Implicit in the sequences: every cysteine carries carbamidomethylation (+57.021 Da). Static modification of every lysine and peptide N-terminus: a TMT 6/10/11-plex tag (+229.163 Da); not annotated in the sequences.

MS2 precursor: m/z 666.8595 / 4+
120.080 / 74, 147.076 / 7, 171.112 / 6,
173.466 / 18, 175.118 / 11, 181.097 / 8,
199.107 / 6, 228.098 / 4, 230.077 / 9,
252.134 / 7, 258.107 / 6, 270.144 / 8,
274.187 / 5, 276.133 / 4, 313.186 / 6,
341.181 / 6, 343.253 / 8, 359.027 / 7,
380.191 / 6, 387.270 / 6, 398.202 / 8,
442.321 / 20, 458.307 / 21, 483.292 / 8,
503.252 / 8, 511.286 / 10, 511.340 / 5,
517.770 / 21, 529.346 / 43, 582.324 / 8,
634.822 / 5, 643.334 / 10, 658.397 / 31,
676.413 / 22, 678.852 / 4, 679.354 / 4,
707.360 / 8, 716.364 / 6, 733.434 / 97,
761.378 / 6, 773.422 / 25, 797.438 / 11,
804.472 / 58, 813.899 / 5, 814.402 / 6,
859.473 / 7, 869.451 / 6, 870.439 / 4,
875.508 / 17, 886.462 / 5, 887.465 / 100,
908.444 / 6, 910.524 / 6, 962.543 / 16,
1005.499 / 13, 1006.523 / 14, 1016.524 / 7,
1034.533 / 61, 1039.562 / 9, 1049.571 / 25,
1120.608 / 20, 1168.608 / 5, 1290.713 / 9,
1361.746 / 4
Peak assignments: 175.118 is y1, 274.187 is y2, 387.270 is y3, 458.307 is y4, 676.413 is y6, 733.434 is y7, 804.472 is y8, 875.508 is y9, 962.543 is y10, 1049.571 is y11, 1120.608 is y12, 1290.713 is y14, 1361.746 is y15, 343.253 is b1, 442.321 is b2, 658.397 is b4, 773.422 is b5, 887.465 is b6, 1034.533 is b7, 511.340 is b3-H2O, 869.451 is b6-H2O, 870.439 is b6-NH3, 1016.524 is b7-H2O, 859.473 is a6, 171.112 is GL internal, 181.097 is PT-H2O internal, 199.107 is PT internal, 230.077 is N(+0.98)N internal, 252.134 is PTA-H2O internal, 270.144 is PTA internal, 276.133 is AGF internal, 313.186 is AAGL internal, 341.181 is PTAA internal, 398.202 is PTAAG internal, 511.286 is PTAAGL internal, 120.080 is Imm-F
Possible identities:
1. IVSEN(+0.98)NFPTAAGLASSAAGFAALVR (0.95)
Modifications: deamidation on N5 | Share of listed intensity explained: 74% | Cleavages seen: 19 of 24 | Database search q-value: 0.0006 | Protein match: Diphosphomevalonate decarboxylase (CTHT_0020910, G0S3G3) | Protein positions: 110-134 | Residues the ladder does not order: S3-E4, P8-A10, G12-L13, F20-A21

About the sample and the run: The sample originates from Thermochaetoides thermophila. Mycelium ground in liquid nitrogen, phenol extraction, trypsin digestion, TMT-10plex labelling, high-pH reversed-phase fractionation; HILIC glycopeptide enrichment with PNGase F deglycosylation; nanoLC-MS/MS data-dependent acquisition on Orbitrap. Recorded for this sample: strain: CGMCC 3.17990; material: mycelium; medium: CCM medium; time: 3 days growth; temperature: 30, 50 and 55 °C mixed in one TMT set; fraction: 1. Digestion: trypsin. Data were collected with HCD fragmentation on Q Exactive Plus.